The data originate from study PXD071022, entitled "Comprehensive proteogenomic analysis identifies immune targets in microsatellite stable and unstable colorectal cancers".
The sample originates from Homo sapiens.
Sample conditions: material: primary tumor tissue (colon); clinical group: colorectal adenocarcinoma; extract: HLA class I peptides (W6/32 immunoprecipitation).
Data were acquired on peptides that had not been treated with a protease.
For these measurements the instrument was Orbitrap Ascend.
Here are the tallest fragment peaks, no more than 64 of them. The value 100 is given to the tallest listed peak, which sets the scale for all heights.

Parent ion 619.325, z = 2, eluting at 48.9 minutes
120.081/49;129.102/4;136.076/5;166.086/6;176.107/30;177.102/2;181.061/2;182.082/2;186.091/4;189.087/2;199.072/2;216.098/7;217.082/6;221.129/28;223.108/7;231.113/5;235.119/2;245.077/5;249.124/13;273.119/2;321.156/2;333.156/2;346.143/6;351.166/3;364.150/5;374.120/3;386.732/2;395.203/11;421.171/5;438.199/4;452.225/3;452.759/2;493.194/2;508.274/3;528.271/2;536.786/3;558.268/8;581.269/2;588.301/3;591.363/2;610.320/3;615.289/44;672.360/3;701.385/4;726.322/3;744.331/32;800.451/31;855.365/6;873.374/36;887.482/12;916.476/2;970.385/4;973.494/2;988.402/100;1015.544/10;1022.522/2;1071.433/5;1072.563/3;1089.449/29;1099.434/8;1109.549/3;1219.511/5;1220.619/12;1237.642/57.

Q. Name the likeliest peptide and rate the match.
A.
1. KSKEDLVSQGF	0.99

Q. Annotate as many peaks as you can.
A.
166.086: y1
223.108: y2
351.166: y3
438.199: y4
1022.522: y9
1109.549: y10
588.301: b5
701.385: b6
800.451: b7
887.482: b8
1015.544: b9
508.274: b9(2+)
1072.563: b10
536.786: b10(2+)
333.156: y3-18
421.171: y4-17
528.271: b10-17(2+)
610.320: precursor-18(2+)
1237.642: precursor
273.119: int(SQG)
120.081: imm F
Likely interfering peptide: FTDEEGYGRY, 2+, precursor 618.76. Ions: y1 182.082, b2 249.124, b3 364.150, y3 395.203, b4 493.194, y4 558.268, y5 615.289, y6 744.331, y7 873.374, y8 988.402, y9 1089.449